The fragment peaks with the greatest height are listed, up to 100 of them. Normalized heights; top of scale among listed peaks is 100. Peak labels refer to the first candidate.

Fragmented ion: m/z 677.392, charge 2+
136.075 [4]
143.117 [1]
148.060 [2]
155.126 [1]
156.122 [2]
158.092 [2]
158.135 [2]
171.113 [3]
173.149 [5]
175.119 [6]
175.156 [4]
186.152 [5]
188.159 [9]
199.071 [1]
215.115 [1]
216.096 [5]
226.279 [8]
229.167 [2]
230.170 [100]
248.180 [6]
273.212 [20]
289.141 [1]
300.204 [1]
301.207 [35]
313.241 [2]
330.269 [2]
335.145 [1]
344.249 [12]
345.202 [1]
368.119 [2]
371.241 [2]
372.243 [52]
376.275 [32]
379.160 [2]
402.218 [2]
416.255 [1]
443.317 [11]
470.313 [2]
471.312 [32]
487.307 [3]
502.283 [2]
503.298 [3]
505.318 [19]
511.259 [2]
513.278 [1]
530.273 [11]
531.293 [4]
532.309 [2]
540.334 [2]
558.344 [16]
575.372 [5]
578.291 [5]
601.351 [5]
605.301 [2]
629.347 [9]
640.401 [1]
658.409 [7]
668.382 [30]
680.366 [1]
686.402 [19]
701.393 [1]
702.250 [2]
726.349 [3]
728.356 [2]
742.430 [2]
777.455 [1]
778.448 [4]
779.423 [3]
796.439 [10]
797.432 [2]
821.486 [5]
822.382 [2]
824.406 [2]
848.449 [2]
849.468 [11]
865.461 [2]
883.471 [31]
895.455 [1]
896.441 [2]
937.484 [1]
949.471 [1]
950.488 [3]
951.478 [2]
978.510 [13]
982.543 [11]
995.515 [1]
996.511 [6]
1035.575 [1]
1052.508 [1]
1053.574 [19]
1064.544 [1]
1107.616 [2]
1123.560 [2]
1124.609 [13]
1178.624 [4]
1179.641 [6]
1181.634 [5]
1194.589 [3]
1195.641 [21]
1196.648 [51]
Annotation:
376.275: y1
505.318: y2
668.382: y3
796.439: y4
883.471: y5
982.543: y6
1053.574: y7
301.207: b1
372.243: b2
471.312: b3
558.344: b4
686.402: b5
849.468: b6
978.510: b7
487.307: y2-H2O
865.461: y5-H2O
1035.575: y7-H2O
540.334: b4-H2O
273.212: a1
344.249: a2
443.317: a3
658.409: a5
143.117: int AV-CO
171.113: int AV
216.096: int SQ
379.160: int SQY
136.075: imm(Y)
230.170: intact tag
Ranked matches:
1) [TMT6plex]-AAVSQYEK[TMT6plex] | firm
Modified residues: a TMT 6/10/11-plex tag on the N-terminus and a TMT 6/10/11-plex tag on K8; Molecular formula: C55[13C]8H102N12[15N]2O18; Intensity explained: 64%; Backbone bonds with an ion: 7 of 7; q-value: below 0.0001; Protein: Cytoplasmic dynein 2 heavy chain 1 (DYNC2H1, Q8NCM8); Residues: 383-390; Protein's organism: Homo sapiens; Neutral mass: 1352.769 Da

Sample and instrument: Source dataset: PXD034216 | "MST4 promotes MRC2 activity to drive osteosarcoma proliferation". Source species: Homo sapiens. Experimental condition: strain: SaOS-2; material: osteosarcoma cells; tmt mix: MST4 overexpression and empty vector control, three replicates each. Protease for the digest: trypsin. The fragmentation method was HCD, and the measurements were made on Orbitrap Fusion.